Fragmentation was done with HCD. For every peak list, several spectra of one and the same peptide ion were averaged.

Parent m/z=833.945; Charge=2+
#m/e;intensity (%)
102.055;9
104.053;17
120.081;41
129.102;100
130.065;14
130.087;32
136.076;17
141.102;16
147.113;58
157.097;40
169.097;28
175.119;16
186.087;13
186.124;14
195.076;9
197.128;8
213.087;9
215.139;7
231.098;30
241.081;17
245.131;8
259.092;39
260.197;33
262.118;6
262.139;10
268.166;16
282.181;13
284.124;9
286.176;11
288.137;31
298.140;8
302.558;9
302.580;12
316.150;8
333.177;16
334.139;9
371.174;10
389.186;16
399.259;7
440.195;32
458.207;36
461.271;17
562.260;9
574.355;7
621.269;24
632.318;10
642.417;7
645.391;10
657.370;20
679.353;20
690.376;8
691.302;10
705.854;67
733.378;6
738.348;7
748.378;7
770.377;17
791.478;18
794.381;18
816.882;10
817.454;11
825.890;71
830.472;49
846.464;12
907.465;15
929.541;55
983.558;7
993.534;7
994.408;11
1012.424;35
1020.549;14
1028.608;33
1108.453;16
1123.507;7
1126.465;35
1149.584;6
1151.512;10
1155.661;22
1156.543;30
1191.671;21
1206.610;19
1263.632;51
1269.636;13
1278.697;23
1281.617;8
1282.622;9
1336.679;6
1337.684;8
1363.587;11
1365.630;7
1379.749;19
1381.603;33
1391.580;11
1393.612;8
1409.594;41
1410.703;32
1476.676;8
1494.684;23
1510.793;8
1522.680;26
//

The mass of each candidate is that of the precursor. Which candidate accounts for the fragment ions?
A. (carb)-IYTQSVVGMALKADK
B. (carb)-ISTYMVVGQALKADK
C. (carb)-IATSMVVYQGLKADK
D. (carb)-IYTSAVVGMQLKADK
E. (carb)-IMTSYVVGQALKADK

(carb)-IMTSYVVGQALKADK, candidate E.

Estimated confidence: confident
Matched peaks: 147.113 = y1, 262.139 = y2, 333.177 = y3, 461.271 = y4, 574.355 = y5, 645.391 = y6, 830.472 = y8, 929.541 = y9, 1028.608 = y10, 1191.671 = y11, 1278.697 = y12, 1379.749 = y13, 690.376 = y13++, 1510.793 = y14, 157.097 = b1, 288.137 = b2, 389.186 = b3, 738.348 = b6, 1206.610 = b11, 130.087 = y1-NH3, 316.150 = y3-NH3, 371.174 = b3-H2O, 458.207 = b4-H2O, 621.269 = b5-H2O, 129.102 = a1, 104.053 = Imm-M, 136.076 = Imm-Y